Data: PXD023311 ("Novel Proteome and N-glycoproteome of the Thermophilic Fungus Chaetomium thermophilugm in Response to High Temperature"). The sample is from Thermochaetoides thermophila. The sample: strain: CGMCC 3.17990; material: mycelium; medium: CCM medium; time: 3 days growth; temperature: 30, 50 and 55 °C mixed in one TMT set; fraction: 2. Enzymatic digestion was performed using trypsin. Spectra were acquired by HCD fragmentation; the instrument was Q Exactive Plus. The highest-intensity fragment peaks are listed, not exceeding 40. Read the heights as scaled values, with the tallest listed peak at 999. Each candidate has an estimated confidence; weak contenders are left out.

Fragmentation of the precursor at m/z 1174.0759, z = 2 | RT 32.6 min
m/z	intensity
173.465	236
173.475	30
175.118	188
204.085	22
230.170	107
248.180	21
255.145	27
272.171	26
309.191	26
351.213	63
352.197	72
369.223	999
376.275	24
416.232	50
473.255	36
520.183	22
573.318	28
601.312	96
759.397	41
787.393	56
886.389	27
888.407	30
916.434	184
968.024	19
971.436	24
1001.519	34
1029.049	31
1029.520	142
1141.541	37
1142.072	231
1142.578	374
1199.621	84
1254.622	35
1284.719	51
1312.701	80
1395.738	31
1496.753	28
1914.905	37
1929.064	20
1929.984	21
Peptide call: (tmt)-GEGQWEILGIM(ox)PC(cam)FDPPR
Estimated probability: 0.99
PTMs: a TMT 6/10/11-plex tag on the N-terminus, oxidation on M11 and carbamidomethylation on C13; Chemical formula: C102[13C]4H160N25[15N]O30S2; Intensity explained: 86%; Bonds covered: 12 of 17
Ion assignments: {"175.118": "y1", "230.170": "intact tag", "255.145": "y2-NH3", "272.171": "y2", "351.213": "y3-H2O", "352.197": "y3-NH3", "369.223": "y3", "416.232": "b2", "473.255": "b3", "520.183": "int PC(cam)FD", "573.318": "a4", "601.312": "b4", "759.397": "a5", "787.393": "b5", "888.407": "y7", "916.434": "b6", "971.436": "y8-CH4SO", "1001.519": "a7", "1029.520": "b7", "1141.541": "y10-CH4SO", "1142.072": "precursor-CH4SO^2+", "1142.578": "precursor-CH4SO^2+ isotope", "1199.621": "b9", "1254.622": "y11-CH4SO", "1284.719": "a10", "1312.701": "b10", "1395.738": "b11-CH4SO", "1496.753": "y13-CH4SO"}